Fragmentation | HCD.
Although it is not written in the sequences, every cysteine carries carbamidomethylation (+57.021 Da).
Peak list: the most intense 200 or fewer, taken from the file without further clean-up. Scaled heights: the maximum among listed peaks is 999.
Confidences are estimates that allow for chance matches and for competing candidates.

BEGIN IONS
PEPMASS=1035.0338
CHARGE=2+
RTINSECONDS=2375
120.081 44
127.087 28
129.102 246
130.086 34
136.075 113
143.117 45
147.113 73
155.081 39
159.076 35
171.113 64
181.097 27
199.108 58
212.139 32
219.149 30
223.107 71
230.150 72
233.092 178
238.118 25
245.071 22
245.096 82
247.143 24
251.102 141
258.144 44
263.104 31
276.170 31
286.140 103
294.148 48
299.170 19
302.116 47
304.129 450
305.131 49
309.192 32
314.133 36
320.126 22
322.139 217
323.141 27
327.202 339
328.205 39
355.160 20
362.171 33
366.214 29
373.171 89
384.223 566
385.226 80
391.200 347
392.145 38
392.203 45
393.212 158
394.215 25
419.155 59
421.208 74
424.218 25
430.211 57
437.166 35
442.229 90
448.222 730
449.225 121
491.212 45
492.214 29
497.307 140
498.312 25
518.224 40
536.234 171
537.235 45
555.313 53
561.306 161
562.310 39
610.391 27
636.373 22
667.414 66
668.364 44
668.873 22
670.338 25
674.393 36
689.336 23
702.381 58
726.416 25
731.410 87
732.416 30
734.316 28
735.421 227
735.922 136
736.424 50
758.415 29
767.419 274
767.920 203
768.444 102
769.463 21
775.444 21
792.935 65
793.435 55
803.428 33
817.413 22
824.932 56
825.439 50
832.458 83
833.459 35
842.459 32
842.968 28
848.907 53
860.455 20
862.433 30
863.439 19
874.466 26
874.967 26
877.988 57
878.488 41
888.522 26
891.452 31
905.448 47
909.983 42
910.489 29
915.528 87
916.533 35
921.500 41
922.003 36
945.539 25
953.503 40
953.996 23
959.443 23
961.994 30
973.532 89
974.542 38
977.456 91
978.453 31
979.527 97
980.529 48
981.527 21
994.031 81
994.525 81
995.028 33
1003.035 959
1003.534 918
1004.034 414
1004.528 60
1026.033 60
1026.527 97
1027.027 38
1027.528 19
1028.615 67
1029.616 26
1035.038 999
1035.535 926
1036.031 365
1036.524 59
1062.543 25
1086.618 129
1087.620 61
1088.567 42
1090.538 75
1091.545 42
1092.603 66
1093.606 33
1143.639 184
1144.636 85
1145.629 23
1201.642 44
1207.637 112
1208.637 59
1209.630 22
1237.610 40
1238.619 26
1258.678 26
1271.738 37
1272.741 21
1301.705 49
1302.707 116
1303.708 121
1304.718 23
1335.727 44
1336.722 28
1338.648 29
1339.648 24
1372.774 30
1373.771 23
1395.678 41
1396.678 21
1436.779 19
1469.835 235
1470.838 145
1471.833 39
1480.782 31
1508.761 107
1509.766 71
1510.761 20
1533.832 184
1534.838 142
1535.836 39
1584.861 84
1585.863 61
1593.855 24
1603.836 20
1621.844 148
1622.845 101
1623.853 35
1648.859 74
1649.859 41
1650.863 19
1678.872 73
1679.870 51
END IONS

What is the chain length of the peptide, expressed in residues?
Number of residues: 19.

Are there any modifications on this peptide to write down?
Yes, oxidation on M18.

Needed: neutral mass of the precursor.
Using (m/z − 1.00728) × 2, the mass is 2068.053 Da.

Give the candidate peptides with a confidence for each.
YSAVDPTKDIFTGLIGPM[+15.9949]K (confidence 99%)

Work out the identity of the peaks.
120.08 = imm F, 127.09 = int(GP-CO), 129.10 = y1-H2O, 130.09 = y1-NH3, 136.08 = imm Y, 143.12 = int(AV-CO), 147.11 = y1, 155.08 = int(GP), 159.08 = int(SA), 171.11 = int(AV), 181.10 = int(PT-H2O), 199.11 = int(PT), 223.11 = a2, 230.15 = y2-CH4SO, 233.09 = b2-H2O, 245.10 = int(PM[+15.9949]), 251.10 = b2, 258.14 = int(SAV), 286.14 = int(AVD), 294.15 = y2, 302.12 = int(GPM[+15.9949]), 304.13 = b3-H2O, 305.13 = b3-H2O isotope, 314.13 = int(DPT), 322.14 = b3, 323.14 = b3 isotope, 327.20 = y3-CH4SO, 328.21 = y3-CH4SO isotope, 373.17 = int(SAVD), 384.22 = y4-CH4SO, 385.23 = y4-CH4SO isotope, 391.20 = y3, 392.20 = y3 isotope, 393.21 = a4, 394.22 = a4 isotope, 421.21 = b4, 430.21 = y4-H2O, 442.23 = int(DPTK), 448.22 = y4, 449.23 = y4 isotope, 497.31 = y5-CH4SO, 498.31 = y5-CH4SO isotope, 518.22 = b5-H2O, 536.23 = b5, 537.24 = b5 isotope, 555.31 = int(PTKDI), 561.31 = y5, 562.31 = y5 isotope, 610.39 = y6-CH4SO, 636.37 = y12-CH4SO 2+, 667.41 = y7-CH4SO, 668.36 = y12 2+, 674.39 = y6, 689.34 = b13-H2O 2+, 702.38 = int(PTKDIF), 731.41 = y7, 732.42 = y7 isotope, 735.42 = y14-CH4SO 2+, 735.92 = y14-CH4SO 2+ isotope, 736.42 = y14-CH4SO 2+ 2nd isotope, 758.42 = y14-H2O 2+, 767.42 = y14 2+, 767.92 = y14 2+ isotope, 792.94 = y15-CH4SO 2+, 793.44 = y15-CH4SO 2+ isotope, 824.93 = y15 2+, 825.44 = y15 2+ isotope, 832.46 = y8, 833.46 = y8 isotope, 862.43 = b8, 863.44 = b8 isotope, 874.47 = y16 2+, 874.97 = y16 2+ isotope, 877.99 = y17-CH4SO 2+, 878.49 = y17-CH4SO 2+ isotope, 909.98 = y17 2+, 910.49 = y17 2+ isotope, 915.53 = y9-CH4SO, 916.53 = y9-CH4SO isotope, 921.50 = y18-CH4SO 2+, 922.00 = y18-CH4SO 2+ isotope, 953.50 = y18 2+, 954.00 = y18 2+ isotope, 959.44 = b9-H2O, 977.46 = b9, 978.45 = b9 isotope, 979.53 = y9, 980.53 = y9 isotope, 981.53 = y9 2nd isotope, 1003.04 = p-CH4SO 2+, 1003.53 = p-CH4SO 2+ isotope, 1004.03 = p-CH4SO 2+ 2nd isotope, 1004.53 = p-CH4SO 2+ 3rd isotope, 1026.03 = p-H2O 2+, 1026.53 = p-NH3 2+, 1027.03 = p-NH3 2+ isotope, 1027.53 = p-NH3 2+ 2nd isotope, 1028.62 = y10-CH4SO, 1029.62 = y10-CH4SO isotope, 1035.04 = p 2+, 1035.54 = p 2+ isotope, 1036.03 = p 2+ 2nd isotope, 1036.52 = p 2+ 3rd isotope, 1062.54 = a10, 1090.54 = b10, 1091.55 = b10 isotope, 1092.60 = y10, 1093.61 = y10 isotope, 1143.64 = y11-CH4SO, 1144.64 = y11-CH4SO isotope, 1207.64 = y11, 1208.64 = y11 isotope, 1209.63 = y11 2nd isotope, 1237.61 = b11, 1238.62 = b11 isotope, 1271.74 = y12-CH4SO, 1272.74 = y12-CH4SO isotope, 1335.73 = y12, 1336.72 = y12 isotope, 1338.65 = b12, 1339.65 = b12 isotope, 1372.77 = y13-CH4SO, 1373.77 = y13-CH4SO isotope, 1395.68 = b13, 1396.68 = b13 isotope, 1436.78 = y13, 1469.84 = y14-CH4SO, 1470.84 = y14-CH4SO isotope, 1471.83 = y14-CH4SO 2nd isotope, 1508.76 = b14, 1509.77 = b14 isotope, 1510.76 = b14 2nd isotope, 1533.83 = y14, 1534.84 = y14 isotope, 1535.84 = y14 2nd isotope, 1584.86 = y15-CH4SO, 1585.86 = y15-CH4SO isotope, 1593.86 = a15, 1603.84 = b15-H2O, 1621.84 = b15, 1622.85 = b15 isotope, 1623.85 = b15 2nd isotope, 1648.86 = y15, 1649.86 = y15 isotope, 1650.86 = a16, 1678.87 = b16, 1679.87 = b16 isotope

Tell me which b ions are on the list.
b2, b3, b4, b5, b8, b9, b10, b11, b12, b13, b14, b15 and b16.